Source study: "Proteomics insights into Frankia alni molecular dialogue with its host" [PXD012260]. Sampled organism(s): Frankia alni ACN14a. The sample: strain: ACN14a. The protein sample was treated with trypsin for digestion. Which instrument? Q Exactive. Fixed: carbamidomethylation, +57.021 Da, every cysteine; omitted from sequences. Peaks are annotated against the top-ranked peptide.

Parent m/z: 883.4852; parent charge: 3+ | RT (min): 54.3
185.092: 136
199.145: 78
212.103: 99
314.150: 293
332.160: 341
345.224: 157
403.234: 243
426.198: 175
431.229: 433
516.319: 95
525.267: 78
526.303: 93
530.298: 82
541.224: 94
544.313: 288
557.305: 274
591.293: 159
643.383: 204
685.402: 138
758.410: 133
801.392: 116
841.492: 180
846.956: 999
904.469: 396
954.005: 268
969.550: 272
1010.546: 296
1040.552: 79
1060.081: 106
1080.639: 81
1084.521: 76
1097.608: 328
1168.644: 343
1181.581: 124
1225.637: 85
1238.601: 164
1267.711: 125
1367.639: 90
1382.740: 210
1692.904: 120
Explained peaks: y3 (345.224); y5 (557.305); y6 (685.402); y8 (841.492); y10 (969.550); y12 (1097.608); y13 (1168.644); y14 (1267.711); y15 (1382.740); y18 (1692.904); y18(2+) (846.956); y19(2+) (904.469); y20(2+) (954.005); y21(2+) (1010.546); y22(2+) (1060.081); b2 (199.145); b5 (530.298); int. PS (185.092); int. PN (212.103); int. PSF-H2O (314.150); int. PSF (332.160); int. VDPN (426.198); int. VPSF (431.229); int. PNVDV (525.267); int. PSFVL (544.313); int. PSFVLV (643.383)
Peptide candidates:
  VVPSFVLVDPNVDVAGAGAGVKPDAVR [very high]
Calculated monoisotopic mass: 2647.4334 Da | Share of listed intensity explained: 80% | Bonds covered: 15 of 26 | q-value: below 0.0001 | Protein's organism: Frankia alni | Observed mass: 2647.434 Da